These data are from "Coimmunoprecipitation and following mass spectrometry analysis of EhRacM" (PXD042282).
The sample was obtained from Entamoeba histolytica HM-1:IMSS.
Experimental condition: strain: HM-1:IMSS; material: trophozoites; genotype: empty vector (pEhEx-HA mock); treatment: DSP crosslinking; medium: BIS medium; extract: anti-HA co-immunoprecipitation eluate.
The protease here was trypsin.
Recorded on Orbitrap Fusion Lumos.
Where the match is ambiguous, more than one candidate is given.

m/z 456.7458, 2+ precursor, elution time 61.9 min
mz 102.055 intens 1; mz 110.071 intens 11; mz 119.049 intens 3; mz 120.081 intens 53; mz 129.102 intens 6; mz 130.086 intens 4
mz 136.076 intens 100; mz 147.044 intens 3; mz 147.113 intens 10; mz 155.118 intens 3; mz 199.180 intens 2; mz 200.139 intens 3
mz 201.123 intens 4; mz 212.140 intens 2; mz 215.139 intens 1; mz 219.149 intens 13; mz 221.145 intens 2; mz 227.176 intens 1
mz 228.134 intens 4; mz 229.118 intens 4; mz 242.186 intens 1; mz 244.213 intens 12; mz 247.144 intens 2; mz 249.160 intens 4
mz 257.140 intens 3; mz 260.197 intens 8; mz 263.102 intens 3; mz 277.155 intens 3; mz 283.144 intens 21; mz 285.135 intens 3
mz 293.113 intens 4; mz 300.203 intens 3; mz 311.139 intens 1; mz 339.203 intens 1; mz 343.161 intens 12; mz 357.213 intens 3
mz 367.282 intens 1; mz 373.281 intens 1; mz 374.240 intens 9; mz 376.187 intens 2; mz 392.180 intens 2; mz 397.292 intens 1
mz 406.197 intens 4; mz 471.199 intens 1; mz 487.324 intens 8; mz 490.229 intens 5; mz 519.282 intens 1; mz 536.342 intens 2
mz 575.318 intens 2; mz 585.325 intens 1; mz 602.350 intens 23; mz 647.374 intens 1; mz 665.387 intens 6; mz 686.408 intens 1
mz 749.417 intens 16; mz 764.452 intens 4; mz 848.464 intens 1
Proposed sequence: YFDINLK - 99%
PTMs: none; Molecular formula: C44H65N9O12; Theoretical neutral mass: 911.4753 Da; Precursor mass error: +1.9 ppm; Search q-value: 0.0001; Organism: Entamoeba histolytica; Measured neutral mass: 911.477 Da
Marked peaks: [(147.113, "y1"), (260.197, "y2"), (374.240, "y3"), (487.324, "y4"), (602.350, "y5"), (749.417, "y6"), (311.139, "b2"), (129.102, "y1-H2O"), (130.086, "y1-NH3"), (242.186, "y2-H2O"), (357.213, "y3-NH3"), (585.325, "y5-NH3"), (283.144, "a2"), (200.139, "IN-CO internal"), (201.123, "DI-CO internal"), (228.134, "IN internal"), (229.118, "DI internal"), (263.102, "FD internal"), (343.161, "DIN internal"), (490.229, "FDIN internal"), (120.081, "Imm-F"), (136.076, "Imm-Y")]
Another precursor seems to contribute: FVEYLLK/2 at m/z 456.27, with b2 247.144, y3 373.281, b3 376.187, y4 536.342, y5 665.387, y6 764.452